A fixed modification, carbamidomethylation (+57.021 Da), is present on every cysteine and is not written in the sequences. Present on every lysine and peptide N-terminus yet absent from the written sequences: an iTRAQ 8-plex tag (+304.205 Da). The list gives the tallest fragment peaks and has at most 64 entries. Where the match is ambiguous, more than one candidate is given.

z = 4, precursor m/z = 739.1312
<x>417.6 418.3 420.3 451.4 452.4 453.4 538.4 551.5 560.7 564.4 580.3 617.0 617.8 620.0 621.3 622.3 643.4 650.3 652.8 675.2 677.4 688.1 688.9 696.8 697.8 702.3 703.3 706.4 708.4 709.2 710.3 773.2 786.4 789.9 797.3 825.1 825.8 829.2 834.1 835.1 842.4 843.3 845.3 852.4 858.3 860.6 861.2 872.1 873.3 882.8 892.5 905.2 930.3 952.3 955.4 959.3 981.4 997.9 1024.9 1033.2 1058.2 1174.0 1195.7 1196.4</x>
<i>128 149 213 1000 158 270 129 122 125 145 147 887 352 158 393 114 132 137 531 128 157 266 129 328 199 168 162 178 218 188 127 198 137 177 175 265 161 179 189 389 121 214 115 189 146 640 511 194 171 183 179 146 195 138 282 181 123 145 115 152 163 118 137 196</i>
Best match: NCAALASQIAAEQNLDNDEGLK
Assignment confidence: probable, 90%
Modifications: only the fixed ones
Chemical formula: C109[13C]14H205N35[15N]2O44S
Precursor mass error: -3.9 ppm
Share of listed intensity explained: 26%
Bond coverage: 10 of 21
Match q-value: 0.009
Protein: Programmed cell death 6-interacting protein (Pdcd6ip, Q9QZA2)
Observed mass: 2952.496 Da
Peptide ends: one end was not made by the enzyme
Peaks accounted for: y1 at 451.4, y2 at 564.4, y3 at 621.3, y11^2 at 789.9, y13^2 at 860.6, y15^2 at 981.4, y16^2 at 1024.9, b3 at 650.3, b10^2 at 652.8, b15^2 at 930.3, b20^2 at 1195.7, y1 iso1 at 452.4

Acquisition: Species: Rattus rattus. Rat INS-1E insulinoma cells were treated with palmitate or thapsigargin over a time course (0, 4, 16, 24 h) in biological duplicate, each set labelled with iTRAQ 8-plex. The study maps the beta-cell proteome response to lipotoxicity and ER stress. Sample conditions: material: INS-1E insulinoma cells; strain: INS-1E. Peptides were generated by digestion with trypsin. Fragmentation: CID; instrument: LTQ Orbitrap Velos. Fragments were measured at unit resolution, so match them within 0.5 m/z.